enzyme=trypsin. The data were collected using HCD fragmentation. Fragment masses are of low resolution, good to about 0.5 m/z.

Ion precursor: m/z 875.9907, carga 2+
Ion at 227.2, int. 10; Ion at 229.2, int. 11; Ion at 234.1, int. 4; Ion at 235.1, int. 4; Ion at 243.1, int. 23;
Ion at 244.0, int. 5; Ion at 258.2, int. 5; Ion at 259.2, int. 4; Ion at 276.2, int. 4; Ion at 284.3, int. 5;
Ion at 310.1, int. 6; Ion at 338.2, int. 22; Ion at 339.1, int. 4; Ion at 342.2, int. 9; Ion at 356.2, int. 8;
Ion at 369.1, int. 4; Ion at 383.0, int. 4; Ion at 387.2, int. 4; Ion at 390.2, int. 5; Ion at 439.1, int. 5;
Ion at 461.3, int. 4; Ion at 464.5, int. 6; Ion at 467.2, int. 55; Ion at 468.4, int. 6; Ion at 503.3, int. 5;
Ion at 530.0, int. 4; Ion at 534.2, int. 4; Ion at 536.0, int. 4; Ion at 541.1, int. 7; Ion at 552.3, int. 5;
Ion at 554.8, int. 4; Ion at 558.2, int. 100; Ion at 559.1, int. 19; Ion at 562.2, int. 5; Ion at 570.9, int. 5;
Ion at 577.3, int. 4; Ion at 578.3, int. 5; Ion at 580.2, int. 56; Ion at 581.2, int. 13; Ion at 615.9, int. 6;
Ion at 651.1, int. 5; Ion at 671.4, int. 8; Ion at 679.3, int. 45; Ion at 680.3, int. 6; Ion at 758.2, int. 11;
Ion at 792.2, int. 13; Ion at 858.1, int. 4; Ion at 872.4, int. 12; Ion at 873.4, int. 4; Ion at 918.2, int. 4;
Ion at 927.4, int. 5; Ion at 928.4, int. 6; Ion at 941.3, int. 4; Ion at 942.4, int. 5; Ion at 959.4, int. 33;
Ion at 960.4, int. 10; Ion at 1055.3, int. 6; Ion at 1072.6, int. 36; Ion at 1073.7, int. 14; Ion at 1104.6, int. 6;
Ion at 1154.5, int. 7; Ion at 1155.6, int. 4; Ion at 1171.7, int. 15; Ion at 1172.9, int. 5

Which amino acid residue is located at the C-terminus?
Residue: arginine (R).

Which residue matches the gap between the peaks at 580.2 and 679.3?
The observed gap, 99.1, agrees with the residue mass of valine (V), 99.1.

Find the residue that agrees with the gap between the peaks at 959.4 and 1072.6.
Spacing 113.2 -> leucine or isoleucine (L/I), residue mass 113.1.

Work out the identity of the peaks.
| m/z | ion |
|---|---|
| 558.2 | y5 |
| 580.2 | b5 |
| 467.2 | b4 |
| 679.3 | b6 |
| 1072.6 | y10 |
| 959.4 | y9 |
| 338.2 | b3 |
| 559.1 | y5 iso1 |
| 1171.7 | y11 |
| 1073.7 | y10 iso1 |
| 581.2 | b5 iso1 |
| 792.2 | b7 |
| 872.4 | y8 |
| 758.2 | y7 |
| 960.4 | y9 iso1 |
| 671.4 | y6 |
| 1154.5 | y11-17 |
| 541.1 | y5-17 |
| 680.3 | b6 iso1 |
| 310.1 | a3 |
| 468.4 | b4 iso1 |
| 942.4 | y9-17 |
| 1172.9 | y11 iso1 |
| 562.2 | b5-18 |
| 552.3 | a5 |
| 390.2 | y3 |
| 258.2 | y2-18 |
| 439.1 | a4 |
| 941.3 | y9-18 |
| 1155.6 | y11-17 iso1 |
| 461.3 | y4 |
| 276.2 | y2 |
| 873.4 | y8 iso1 |

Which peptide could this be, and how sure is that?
{"[Gln->pyro-Glu]-QLLELVLSNSIPANTR": "very high"}

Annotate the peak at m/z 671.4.
Identity of m/z 671.4: y6 - the last 6 residues (IPANTR), charge 1+.

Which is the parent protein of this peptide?
Uncharacterized protein YxiF (yxiF, P42298), residues 45 to 60.

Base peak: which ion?
Identity of m/z 558.2: y5 - the last 5 residues (PANTR), charge 1+.